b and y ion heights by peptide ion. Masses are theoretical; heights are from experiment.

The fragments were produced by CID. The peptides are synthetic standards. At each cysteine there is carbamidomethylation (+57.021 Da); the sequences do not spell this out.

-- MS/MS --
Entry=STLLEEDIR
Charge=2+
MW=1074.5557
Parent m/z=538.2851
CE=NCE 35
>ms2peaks
175.119 8 <y1>
189.087 9 <b2>
288.203 36 <y2>
302.171 19 <b3>
387.703 12 <y6(2+)>
403.230 10 <y3>
415.255 35 <b4>
444.245 40 <y7(2+)>
494.769 4 <y8(2+)>
532.273 24 <y4>
544.298 1 <b5>
661.315 100 <y5>
673.340 5 <b6>
774.399 65 <y6>
788.367 19 <b7>
887.483 45 <y7>
901.451 10 <b8>

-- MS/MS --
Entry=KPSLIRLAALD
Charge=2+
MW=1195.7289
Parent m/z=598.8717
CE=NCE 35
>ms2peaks
226.155 12 <b2>
247.129 4 <y2>
318.166 2 <y3>
389.203 2 <y4>
404.774 2 <b7(2+)>
426.271 4 <b4>
440.292 17 <b8(2+)>
442.782 5 <y8(2+)>
475.811 23 <b9(2+)>
486.298 3 <y9(2+)>
502.287 2 <y5>
532.353 100 <b10(2+)>
534.824 35 <y10(2+)>
539.355 26 <b5>
658.388 9 <y6>
695.456 5 <b6>
771.472 15 <y7>
808.540 4 <b7>
879.577 8 <b8>
884.556 12 <y8>
950.615 6 <b9>
971.588 35 <y9>
1068.641 55 <y10>

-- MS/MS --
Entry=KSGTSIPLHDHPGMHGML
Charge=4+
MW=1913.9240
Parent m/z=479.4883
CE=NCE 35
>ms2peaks
263.142 1 <y2>
336.190 2 <b7(2+)>
371.672 27 <y7(2+)>
377.832 3 <y10(3+)>
391.872 4 <b11(3+)>
424.223 1 <b12(3+)>
440.202 16 <y8(2+)>
443.230 11 <b13(3+)>
447.878 83 <y12(3+)>
457.223 3 <y4>
461.235 20 <b5>
497.715 2 <y9(2+)>
518.775 2 <b10(2+)>
532.596 8 <b15(3+)>
548.266 2 <y15(3+)>
551.604 22 <b16(3+)>
566.245 17 <y10(2+)>
567.273 6 <y16(3+)>
574.320 24 <b6>
587.304 17 <b11(2+)>
588.263 17 <y5>
595.284 48 <b17(3+)>
596.284 41 <y17(3+)>
622.787 7 <y11(2+)>
645.285 2 <y6>
671.372 100 <b7>
729.862 1 <b14(2+)>
742.337 3 <y7>
771.371 4 <y14(2+)>
826.902 3 <b16(2+)>
879.396 1 <y8>

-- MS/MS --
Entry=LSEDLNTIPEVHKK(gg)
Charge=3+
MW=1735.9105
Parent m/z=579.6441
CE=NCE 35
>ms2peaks
201.123 12 <b2>
261.156 2 <y1>
313.193 2 <y4(2+)>
330.166 1 <b3>
377.714 2 <y5(2+)>
389.251 3 <y2>
426.240 79 <y6(2+)>
445.193 7 <b4>
482.782 9 <y7(2+)>
526.310 5 <y3>
533.306 9 <y8(2+)>
558.277 7 <b5>
590.328 18 <y9(2+)>
625.378 3 <y4>
646.870 22 <y10(2+)>
672.320 4 <b6>
704.383 42 <y11(2+)>
754.421 2 <y5>
768.904 100 <y12(2+)>
773.368 8 <b7>
812.420 94 <y13(2+)>
851.473 46 <y6>
886.452 4 <b8>
964.557 1 <y7>

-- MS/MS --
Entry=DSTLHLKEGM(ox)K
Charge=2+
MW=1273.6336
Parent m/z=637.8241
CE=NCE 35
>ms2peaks
351.170 14 <y3>
398.222 9 <b7(2+)>
417.198 14 <b4>
429.729 14 <y7(2+)>
480.212 18 <y4>
486.271 14 <y8(2+)>
536.795 23 <y9(2+)>
554.257 32 <b5>
564.771 18 <b10(2+)>
580.311 100 <y10(2+)>
608.307 32 <y5>
667.341 36 <b6>
721.391 32 <y6>
795.436 18 <b7>
858.450 55 <y7>
924.479 14 <b8>
971.534 9 <y8>
1128.535 14 <b10>

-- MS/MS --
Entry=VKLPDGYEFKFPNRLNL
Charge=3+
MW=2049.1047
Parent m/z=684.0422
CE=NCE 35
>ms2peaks
228.171 5 <b2>
341.255 9 <b3>
437.251 2 <y7(2+)>
501.298 1 <y8(2+)>
525.269 2 <b9(2+)>
553.334 6 <b5>
574.832 5 <y9(2+)>
589.316 3 <b10(2+)>
610.356 3 <b6>
629.373 3 <y5>
639.354 3 <y10(2+)>
662.850 8 <b11(2+)>
711.377 1 <b12(2+)>
726.426 9 <y6>
749.396 13 <y12(2+)>
768.398 1 <b13(2+)>
773.419 1 <b7>
806.910 3 <y13(2+)>
846.449 4 <b14(2+)>
855.436 100 <y14(2+)>
873.494 6 <y7>
902.462 6 <b8>
911.978 99 <y15(2+)>
960.012 4 <b16(2+)>
976.025 2 <y16(2+)>
1049.530 2 <b9>
1177.625 1 <b10>

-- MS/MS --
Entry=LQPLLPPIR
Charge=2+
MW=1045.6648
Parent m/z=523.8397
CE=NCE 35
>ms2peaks
175.119 3 <y1>
242.150 34 <b2>
288.203 7 <y2>
339.203 3 <b3>
385.256 2 <y3>
403.268 71 <y7(2+)>
452.287 2 <b4>
467.298 2 <y8(2+)>
482.309 36 <y4>
565.371 20 <b5>
595.393 10 <y5>
805.529 100 <y7>

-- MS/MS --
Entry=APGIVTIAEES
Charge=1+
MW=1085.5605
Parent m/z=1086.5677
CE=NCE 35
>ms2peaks
339.203 3 <b4>
438.271 5 <b5>
539.319 5 <b6>
649.304 3 <y6>
652.403 20 <b7>
723.440 6 <b8>
748.372 2 <y7>
852.483 21 <b9>
918.478 3 <y9>
981.525 100 <b10>
1015.531 2 <y10>